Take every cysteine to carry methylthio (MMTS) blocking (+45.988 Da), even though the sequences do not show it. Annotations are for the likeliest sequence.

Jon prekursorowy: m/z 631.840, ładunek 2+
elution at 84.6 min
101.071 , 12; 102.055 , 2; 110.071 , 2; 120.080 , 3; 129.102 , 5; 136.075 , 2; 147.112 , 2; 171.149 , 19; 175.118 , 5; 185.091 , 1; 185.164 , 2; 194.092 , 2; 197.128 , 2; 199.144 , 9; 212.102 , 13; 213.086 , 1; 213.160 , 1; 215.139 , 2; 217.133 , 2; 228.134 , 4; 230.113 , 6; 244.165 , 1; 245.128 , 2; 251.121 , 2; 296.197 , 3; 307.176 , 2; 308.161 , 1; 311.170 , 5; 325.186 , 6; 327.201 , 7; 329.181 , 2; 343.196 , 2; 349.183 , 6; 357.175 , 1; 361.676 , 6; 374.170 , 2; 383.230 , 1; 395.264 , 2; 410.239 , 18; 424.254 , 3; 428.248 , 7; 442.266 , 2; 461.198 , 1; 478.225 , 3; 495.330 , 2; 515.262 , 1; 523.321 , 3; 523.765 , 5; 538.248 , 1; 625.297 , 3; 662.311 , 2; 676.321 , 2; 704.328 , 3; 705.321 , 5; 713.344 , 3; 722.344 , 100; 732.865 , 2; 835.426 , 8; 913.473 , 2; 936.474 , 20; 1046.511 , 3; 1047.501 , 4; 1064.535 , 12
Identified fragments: y1 (175.12), y3 (349.18), y4 (478.23), y5 (625.30), y6 (722.34), y6++ (361.68), y7 (835.43), y8 (936.47), y9 (1064.54), b2 (199.14), b3 (327.20), b4 (428.25), y4-NH3 (461.20), y6-H2O (704.33), y6-NH3 (705.32), y9-NH3 (1047.50), y9-H2O++ (523.77), b4-H2O (410.24), b5-H2O (523.32), a2 (171.15), internal TI-H2O (197.13), internal QT-H2O (212.10), internal TI (215.14), internal PF-CO (217.13), internal VQ (228.13), internal QT (230.11), internal PF (245.13), internal VQT-H2O (311.17), internal QTI-H2O (325.19), internal VQT (329.18), internal QTI (343.20), internal PFE (374.17), internal VQTI (442.27), Imm-Q (101.07), Imm-E (102.06), Imm-F (120.08)
Shortlist:
- VVQTIPFESSR: firm
PTMs: none; Formula: C56H91N15O18; Cleavages seen: 8 of 10; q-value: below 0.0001; Source protein: Calcium-transporting ATPase 2 (PMC1, P38929); Residues whose order the peaks leave open: none

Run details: The sample was prepared from Saccharomyces cerevisiae. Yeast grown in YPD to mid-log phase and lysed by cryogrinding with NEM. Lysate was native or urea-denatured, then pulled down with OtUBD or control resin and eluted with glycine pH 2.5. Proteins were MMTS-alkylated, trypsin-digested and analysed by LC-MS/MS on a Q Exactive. The sample: material: whole cell lysate, affinity pulldown eluate; medium: YPD; time: mid-exponential phase. Proteins were cut into peptides with trypsin. Run on Q Exactive.